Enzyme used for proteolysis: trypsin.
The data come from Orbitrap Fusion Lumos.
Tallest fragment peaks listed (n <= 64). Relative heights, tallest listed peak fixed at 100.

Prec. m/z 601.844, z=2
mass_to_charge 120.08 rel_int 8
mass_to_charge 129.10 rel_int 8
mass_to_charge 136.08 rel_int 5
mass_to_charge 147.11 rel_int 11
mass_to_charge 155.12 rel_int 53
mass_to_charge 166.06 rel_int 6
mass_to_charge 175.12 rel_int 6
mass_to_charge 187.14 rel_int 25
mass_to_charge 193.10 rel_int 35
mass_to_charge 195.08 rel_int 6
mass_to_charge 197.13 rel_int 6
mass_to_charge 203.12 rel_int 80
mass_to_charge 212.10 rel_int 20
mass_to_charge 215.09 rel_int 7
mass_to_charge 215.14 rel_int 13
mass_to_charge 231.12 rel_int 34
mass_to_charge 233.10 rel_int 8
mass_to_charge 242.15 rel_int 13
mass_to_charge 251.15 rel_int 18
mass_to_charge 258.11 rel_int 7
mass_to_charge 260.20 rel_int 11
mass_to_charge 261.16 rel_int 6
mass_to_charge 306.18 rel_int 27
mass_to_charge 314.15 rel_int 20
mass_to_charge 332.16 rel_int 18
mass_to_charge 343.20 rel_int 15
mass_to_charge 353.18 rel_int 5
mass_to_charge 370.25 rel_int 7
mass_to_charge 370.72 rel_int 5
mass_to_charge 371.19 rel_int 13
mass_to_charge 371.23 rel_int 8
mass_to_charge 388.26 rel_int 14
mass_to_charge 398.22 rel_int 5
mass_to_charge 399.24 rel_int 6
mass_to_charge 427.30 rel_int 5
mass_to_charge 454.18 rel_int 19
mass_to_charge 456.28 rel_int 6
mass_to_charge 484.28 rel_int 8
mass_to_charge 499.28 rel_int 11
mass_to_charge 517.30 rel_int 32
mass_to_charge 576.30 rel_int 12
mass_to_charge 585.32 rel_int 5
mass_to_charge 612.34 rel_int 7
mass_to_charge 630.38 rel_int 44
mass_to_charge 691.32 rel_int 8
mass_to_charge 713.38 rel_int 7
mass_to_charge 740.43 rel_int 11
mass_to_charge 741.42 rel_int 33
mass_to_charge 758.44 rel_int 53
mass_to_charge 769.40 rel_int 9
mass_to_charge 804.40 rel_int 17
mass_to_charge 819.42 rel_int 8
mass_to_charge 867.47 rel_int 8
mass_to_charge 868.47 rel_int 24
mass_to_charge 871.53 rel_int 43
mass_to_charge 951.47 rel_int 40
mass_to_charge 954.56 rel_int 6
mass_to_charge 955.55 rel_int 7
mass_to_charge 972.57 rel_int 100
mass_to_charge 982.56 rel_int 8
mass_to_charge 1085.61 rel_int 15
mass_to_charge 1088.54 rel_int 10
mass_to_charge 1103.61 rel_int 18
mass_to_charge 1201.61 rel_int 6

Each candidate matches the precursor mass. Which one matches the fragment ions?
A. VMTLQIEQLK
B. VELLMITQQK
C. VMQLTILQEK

Option A.

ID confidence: almost certain, 99%
Peaks accounted for:
ion	m/z
y1-18	129.10
y1	147.11
internal TL-28	187.14
internal TL-18	197.13
a2	203.12
internal MT-18	215.09
internal TL	215.14
b2	231.12
internal MT	233.10
internal LQ	242.15
internal EQ	258.11
y2	260.20
b3-18	314.15
b3	332.16
internal TLQ	343.20
internal QIE-18	353.18
y3-18	370.25
y6-18^2+	370.72
internal QIE	371.19
y3-17	371.23
y3	388.26
internal TLQI	456.28
internal LQIE	484.28
y4	517.30
y5	630.38
y6-18	740.43
y6-17	741.42
y6	758.44
y7	871.53
y8-18	954.56
y8-17	955.55
y8	972.57
y9-18	1085.61
y9	1103.61
Looks chimeric with: LHFLDAIC[+57.0215]GR, 2+, precursor 601.31. Ions: y1 175.12, b2 251.15, b3 398.22, y5 576.30, y6 691.32, y7 804.40, y8 951.47, y9 1088.54